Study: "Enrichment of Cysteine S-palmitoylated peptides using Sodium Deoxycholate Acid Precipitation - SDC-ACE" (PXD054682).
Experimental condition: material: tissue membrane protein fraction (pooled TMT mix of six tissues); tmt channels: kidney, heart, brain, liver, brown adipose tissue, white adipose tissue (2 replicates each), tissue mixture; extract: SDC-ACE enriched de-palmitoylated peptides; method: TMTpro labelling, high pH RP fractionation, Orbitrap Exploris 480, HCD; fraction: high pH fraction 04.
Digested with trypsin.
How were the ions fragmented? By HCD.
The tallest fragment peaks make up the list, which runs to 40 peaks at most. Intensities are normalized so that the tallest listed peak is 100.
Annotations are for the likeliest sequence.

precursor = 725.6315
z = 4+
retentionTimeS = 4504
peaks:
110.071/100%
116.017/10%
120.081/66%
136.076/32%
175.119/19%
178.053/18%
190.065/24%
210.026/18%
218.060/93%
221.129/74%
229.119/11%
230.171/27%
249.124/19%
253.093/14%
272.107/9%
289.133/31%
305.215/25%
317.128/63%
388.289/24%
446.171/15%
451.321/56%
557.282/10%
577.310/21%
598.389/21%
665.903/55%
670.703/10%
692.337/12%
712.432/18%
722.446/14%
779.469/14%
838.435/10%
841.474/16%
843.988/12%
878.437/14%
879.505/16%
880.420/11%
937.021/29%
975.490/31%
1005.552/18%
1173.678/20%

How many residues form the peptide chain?
20 residues.

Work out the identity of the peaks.
y1 451.321
y2 598.389
y3 712.432
y4 841.474
y6++ 665.903
y7++ 722.446
y8++ 779.469
y9++ 843.988
y10++ 879.505
y11++ 937.021
y12++ 1005.552
y12+++ 670.703
b2 218.060
b3 317.128
b4 446.171
a2 190.065
a3 289.133
VE internal 229.119
HD internal 253.093
Imm-H 110.071
Imm-F 120.081
cleaved tag 305.215

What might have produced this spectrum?
  C(cam)GVEMLSLHDAENIGK(tmtpro)ENFK(tmtpro) [high]